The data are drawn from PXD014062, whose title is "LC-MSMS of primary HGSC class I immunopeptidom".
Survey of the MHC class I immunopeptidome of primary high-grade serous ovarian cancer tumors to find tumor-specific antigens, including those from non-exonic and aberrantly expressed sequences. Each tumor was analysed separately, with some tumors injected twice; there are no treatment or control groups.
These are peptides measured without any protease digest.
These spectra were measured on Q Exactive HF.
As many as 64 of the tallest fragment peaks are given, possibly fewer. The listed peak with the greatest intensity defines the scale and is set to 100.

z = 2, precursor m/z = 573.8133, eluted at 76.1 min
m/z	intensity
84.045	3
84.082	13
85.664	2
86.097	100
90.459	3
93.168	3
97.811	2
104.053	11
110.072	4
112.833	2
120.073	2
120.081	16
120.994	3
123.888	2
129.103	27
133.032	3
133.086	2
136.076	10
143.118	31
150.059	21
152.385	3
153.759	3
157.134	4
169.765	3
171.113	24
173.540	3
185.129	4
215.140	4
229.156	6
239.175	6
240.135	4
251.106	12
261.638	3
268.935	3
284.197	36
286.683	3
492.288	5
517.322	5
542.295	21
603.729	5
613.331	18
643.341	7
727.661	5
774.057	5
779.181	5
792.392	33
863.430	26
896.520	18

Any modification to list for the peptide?
Nope.

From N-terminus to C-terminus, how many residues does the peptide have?
A total of 11 residues.

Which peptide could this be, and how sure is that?
- GLLAGNEKLTM, high, 99%

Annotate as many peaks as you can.
86.097 imm(L/I); 284.197 b3; 792.392 y7; 143.118 a2; 863.430 y8; 171.113 b2; 150.059 y1; 896.520 b9; 84.082 imm(K-NH3); 251.106 y2; 104.053 imm(M); 492.288 y4; 157.134 int LA-CO; 185.129 int LA; 215.140 int LT; 84.045 imm(E-H2O)

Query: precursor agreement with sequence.
Error +0.5 ppm vs. calculated m/z 573.8130.

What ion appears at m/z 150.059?
The identity of the m/z 150.059 peak is y1: the last residue (M), charge 1+.

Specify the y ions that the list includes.
y1, y2, y4, y7 and y8.